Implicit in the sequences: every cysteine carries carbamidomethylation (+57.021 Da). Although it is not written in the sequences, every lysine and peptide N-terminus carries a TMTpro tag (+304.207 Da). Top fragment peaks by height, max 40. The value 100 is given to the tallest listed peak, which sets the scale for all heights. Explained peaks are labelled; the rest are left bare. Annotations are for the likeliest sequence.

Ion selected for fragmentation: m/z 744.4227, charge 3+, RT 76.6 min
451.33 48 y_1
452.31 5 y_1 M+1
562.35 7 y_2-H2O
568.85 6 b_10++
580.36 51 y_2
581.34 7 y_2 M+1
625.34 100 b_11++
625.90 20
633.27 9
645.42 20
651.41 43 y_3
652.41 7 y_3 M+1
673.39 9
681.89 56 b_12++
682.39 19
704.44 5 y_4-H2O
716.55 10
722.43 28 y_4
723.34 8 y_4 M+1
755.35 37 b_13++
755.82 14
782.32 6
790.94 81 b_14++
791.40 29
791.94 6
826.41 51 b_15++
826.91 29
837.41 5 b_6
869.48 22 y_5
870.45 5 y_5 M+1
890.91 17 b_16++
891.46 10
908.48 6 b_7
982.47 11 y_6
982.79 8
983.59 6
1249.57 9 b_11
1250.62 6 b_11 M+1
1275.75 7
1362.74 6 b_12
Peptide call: TGTTTAAGGNILFAAEK
Confidence: 0.99
Could also be: none
Mods: only the fixed ones; Elemental formula: C86[13C]14H165N21[15N]4O31; Theoretical neutral mass: 2230.2454 Da; Share of listed intensity explained: 76%; Bonds covered: 9 of 16; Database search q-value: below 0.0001; Protein match: serine-type D-Ala-D-Ala carboxypeptidase (KY5_3489c, A0A291QAI1); Protein positions: 831-847; Species: Streptomyces formicae; Precursor neutral mass: 2230.246 Da

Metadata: The sample was prepared from Streptomyces formicae. Conditions of this sample: material: whole-cell biomass; medium: SFM agar; time: 5 days growth. Protein cleavage by trypsin. Precursors were fragmented using CID; instrument: Orbitrap Eclipse. Fragment tolerance: 0.5 m/z.